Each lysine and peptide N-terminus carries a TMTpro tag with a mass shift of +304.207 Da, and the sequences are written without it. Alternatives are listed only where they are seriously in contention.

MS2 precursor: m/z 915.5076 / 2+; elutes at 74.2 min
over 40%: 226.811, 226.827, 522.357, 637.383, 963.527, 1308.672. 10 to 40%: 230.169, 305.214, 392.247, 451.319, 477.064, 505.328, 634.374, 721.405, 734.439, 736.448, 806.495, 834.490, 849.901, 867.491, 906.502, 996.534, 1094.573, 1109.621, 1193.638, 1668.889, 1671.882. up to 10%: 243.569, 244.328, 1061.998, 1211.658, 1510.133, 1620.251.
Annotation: 451.32 [y1], 522.36 [y2], 637.38 [y3], 736.45 [y4], 867.49 [y5], 996.53 [y6], 1109.62 [y7], 392.25 [b1], 505.33 [b2], 634.37 [b3], 721.41 [b4], 834.49 [b5], 963.53 [b6], 1094.57 [b7], 1193.64 [b8], 1308.67 [b9], 806.50 [a5], 906.50 [parent-H2O^2+], 305.21 [cleaved tag]
Putative peptide: SLESLEMVDAK
Confidence: 99%
Modifications: only the fixed ones
Formula: C67[13C]14H138N14[15N]4O26S
Monoisotopic mass: 1829.0101 Da
Cleavages seen: 10 of 10
Residues the ladder does not order: none

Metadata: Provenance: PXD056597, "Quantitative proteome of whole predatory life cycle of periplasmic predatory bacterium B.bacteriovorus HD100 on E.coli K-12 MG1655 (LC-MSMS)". Species of origin: Bdellovibrio bacteriovorus HD100. Conditions of this sample: strain: HD100 and K-12 MG1655; material: cell pellet; genotype: wild type; medium: Ca/HEPES buffer. The peptides result from digestion with trypsin. Run on Orbitrap Fusion Lumos.